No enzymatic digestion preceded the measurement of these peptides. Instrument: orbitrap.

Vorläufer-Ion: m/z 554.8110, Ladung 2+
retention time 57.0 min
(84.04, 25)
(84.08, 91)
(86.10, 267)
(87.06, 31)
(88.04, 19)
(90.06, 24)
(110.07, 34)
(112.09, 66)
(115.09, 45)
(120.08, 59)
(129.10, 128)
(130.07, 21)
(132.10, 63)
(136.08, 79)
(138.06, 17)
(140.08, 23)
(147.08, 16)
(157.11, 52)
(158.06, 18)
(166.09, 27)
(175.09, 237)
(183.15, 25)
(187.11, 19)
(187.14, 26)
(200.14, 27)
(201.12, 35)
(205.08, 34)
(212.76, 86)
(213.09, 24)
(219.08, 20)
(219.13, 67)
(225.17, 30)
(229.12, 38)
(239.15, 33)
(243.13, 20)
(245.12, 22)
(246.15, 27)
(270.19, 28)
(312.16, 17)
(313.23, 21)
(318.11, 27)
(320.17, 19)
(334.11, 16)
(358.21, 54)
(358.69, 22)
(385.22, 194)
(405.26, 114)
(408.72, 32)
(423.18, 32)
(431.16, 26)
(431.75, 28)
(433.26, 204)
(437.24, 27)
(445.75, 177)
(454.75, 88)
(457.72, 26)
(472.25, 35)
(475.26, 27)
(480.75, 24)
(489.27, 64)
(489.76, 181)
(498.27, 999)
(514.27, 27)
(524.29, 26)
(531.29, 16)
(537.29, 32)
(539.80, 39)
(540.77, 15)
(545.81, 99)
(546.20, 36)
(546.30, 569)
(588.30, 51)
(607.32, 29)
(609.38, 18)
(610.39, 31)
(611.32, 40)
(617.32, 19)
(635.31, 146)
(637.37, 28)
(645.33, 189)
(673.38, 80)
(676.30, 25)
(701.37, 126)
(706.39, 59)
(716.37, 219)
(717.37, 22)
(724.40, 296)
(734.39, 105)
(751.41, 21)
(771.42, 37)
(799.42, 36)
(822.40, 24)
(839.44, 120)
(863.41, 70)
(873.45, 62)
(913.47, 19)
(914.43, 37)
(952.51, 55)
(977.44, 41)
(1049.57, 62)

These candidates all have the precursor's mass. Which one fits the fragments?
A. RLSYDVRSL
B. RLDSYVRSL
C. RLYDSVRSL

The answer is B. Match counts for b and y ions: 9 for A, 13 for B and 10 for C.

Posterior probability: 0.99
Labelled peaks: 132.10 y1+; 219.13 y2+; 637.37 y5+; 724.40 y6+; 839.44 y7+; 952.51 y8+; 270.19 b2+; 385.22 b3+; 472.25 b4+; 635.31 b5+; 734.39 b6+; 445.75 b7++; 489.27 b8++; 201.12 y2-H2O+; 358.21 y3-NH3+; 706.39 y6-H2O+; 822.40 y7-NH3+; 716.37 b6-H2O+; 717.37 b6-NH3+; 358.69 b6-H2O++; 873.45 b7-NH3+; 437.24 b7-NH3++; 480.75 b8-NH3++; 607.32 a5+; 545.81 precursor-H2O++; 546.30 precursor-NH3++; 229.12 internal LD; 86.10 imm L/I; 88.04 imm D; 112.09 imm R-NH3; 136.08 imm Y